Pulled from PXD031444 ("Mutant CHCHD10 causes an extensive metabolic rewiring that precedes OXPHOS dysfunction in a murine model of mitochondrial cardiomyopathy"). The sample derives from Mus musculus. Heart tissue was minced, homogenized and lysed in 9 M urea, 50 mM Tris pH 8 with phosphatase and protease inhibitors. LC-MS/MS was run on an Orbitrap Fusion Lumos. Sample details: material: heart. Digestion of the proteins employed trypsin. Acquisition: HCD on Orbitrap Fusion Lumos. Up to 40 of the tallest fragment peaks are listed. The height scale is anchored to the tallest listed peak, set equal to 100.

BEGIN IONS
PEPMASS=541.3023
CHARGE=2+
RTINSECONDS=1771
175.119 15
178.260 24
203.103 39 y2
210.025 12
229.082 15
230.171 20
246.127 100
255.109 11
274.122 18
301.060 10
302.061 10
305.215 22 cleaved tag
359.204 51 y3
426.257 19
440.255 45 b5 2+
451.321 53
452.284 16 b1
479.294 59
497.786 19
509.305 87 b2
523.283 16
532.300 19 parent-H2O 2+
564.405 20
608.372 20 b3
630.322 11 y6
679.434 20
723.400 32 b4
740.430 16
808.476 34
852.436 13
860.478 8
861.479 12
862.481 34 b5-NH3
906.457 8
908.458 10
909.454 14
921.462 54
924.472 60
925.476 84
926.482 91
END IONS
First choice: (tmtpro)-FGVDRPS
Probability: 0.90
Chemical formula: C42[13C]7H77N11[15N]2O14; Theoretical neutral mass: 1080.5888 Da; Error: +1.1 ppm; Share of listed intensity explained: 31%; Cleavages seen: 5 of 6; Protein match: Ubiquitin/ISG15-conjugating enzyme E2 L6 (Ube2l6, Q9QZU9); Position in protein: 147-153; Neutral mass: 1080.590 Da; Order taken from the database: P6-S7